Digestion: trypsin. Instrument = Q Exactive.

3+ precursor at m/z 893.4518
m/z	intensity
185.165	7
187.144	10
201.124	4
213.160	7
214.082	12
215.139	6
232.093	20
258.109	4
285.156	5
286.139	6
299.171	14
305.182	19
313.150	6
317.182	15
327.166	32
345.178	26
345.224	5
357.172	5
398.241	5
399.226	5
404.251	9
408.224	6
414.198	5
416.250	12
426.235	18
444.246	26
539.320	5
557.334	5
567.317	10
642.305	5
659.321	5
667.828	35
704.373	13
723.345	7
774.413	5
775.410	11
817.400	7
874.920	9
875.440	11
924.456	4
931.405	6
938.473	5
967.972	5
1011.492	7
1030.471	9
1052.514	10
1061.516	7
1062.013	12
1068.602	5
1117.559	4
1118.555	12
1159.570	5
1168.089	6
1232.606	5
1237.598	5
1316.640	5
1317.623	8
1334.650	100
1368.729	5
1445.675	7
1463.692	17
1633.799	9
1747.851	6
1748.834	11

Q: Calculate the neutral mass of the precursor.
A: 2677.334 Da, found by subtracting 1.00728 from the m/z and multiplying the difference by 3.

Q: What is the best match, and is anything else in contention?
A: SGSIVITSSVNGLEPGQNYAHYVSAK (prob. 0.99)

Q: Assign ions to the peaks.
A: IV-CO internal at 185.165; IT-CO internal at 187.144; y2-NH3 at 201.124; IV internal at 213.160; b3-H2O at 214.082; IT internal at 215.139; b3 at 232.093; NGL internal at 285.156; y3 at 305.182; a4 at 317.182; b4-H2O at 327.166; b4 at 345.178; y4 at 404.251; NGLE internal at 414.198; a5 at 416.250; b5-H2O at 426.235; b5 at 444.246; b6-H2O at 539.320; b6 at 557.334; y5 at 567.317; y12-NH3++ at 659.321; y12++ at 667.828; y6 at 704.373; y13-H2O++ at 723.345; y7 at 775.410; y15++ at 817.400; y8 at 938.473; y9 at 1052.514; y20++ at 1061.516; y20++ isotope at 1062.013; y11 at 1237.598; y12-H2O at 1316.640; y12-NH3 at 1317.623; y12 at 1334.650; y13-H2O at 1445.675; y13 at 1463.692; y15 at 1633.799; y16 at 1747.851

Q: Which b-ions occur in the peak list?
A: b3, b4, b5 and b6.